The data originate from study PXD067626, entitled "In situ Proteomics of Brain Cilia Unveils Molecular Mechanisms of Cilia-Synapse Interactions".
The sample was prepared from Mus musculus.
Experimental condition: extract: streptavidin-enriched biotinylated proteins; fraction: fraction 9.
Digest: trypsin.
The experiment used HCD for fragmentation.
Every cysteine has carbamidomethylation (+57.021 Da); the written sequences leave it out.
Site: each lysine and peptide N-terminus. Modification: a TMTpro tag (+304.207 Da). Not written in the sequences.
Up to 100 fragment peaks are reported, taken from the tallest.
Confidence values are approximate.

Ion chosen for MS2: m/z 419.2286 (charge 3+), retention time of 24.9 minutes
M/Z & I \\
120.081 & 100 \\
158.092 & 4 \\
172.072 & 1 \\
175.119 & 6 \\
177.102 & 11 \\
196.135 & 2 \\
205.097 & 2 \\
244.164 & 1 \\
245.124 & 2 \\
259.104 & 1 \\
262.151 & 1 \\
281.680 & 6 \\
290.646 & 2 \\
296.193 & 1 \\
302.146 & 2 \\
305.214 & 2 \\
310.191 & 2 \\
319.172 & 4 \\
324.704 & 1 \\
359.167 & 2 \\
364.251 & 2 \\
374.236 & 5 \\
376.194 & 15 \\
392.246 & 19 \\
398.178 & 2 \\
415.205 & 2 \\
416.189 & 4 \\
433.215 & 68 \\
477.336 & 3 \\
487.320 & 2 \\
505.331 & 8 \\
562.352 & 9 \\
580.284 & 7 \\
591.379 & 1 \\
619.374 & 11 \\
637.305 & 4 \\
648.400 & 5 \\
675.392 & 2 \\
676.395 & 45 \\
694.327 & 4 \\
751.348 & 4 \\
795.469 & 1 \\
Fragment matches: y1 = 175.119; y2 = 262.151; y3 = 319.172; y4 = 376.194; y5 = 433.215; y6 = 580.284; y6 2+ = 290.646; y7 = 637.305; y8 = 694.327; y9 = 751.348; b1 = 392.246; b2 = 505.331; b3 = 562.352; b4 = 619.374; b5 = 676.395; y1-NH3 = 158.092; y2-NH3 = 245.124; y3-NH3 = 302.146; y4-NH3 = 359.167; y5-H2O = 415.205; y5-NH3 = 416.189; b2-H2O = 487.320; a1 = 364.251; a2 = 477.336; a4 = 591.379; a5 = 648.400; GGG internal = 172.072; GF-CO internal = 177.102; GF internal = 205.097; GGGS internal = 259.104; imm. F = 120.081; cleaved tag = 305.214
Peptide call: SLGGGFGGGSR
Posterior probability: 99%
Calculated mass: 1254.6641 Da; Precursor mass error: -0.1 ppm; Bond coverage: 10 of 10; Protein: Keratin, type I cytoskeletal 9 (KRT9, P35527); Protein's organism: Homo sapiens; Termini: one end was not made by the enzyme; Residues the ladder does not order: none